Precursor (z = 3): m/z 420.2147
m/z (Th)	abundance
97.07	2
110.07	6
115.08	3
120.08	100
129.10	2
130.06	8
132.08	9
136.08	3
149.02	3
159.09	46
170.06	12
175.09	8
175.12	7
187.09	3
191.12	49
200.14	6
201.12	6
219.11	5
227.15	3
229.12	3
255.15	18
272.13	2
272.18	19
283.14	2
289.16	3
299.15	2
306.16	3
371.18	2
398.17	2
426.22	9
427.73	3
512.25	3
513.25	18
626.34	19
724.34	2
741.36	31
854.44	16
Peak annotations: 175.12 = y1, 289.16 = y2, 426.22 = y3, 513.25 = y4, 626.34 = y5, 741.36 = y6, 371.18 = y6(2+), 854.44 = y7, 427.73 = y7(2+), 219.11 = b2, 272.13 = y2-NH3, 724.34 = y6-NH3, 512.25 = y8-NH3(2+), 191.12 = a2, 201.12 = internal LS, 229.12 = internal LD, 110.07 = immonium H, 120.08 = immonium F, 159.09 = immonium W
Candidate: AFWLDLSHNR
Confidence: 0.99
Modified residues: none
Molecular formula: C58H83N17O15
Calculated mass: 1257.6255 Da
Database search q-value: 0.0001
Order not fixed by the main ion series: A1-F2

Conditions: enzyme=trypsin. MS instrument: Q Exactive Plus.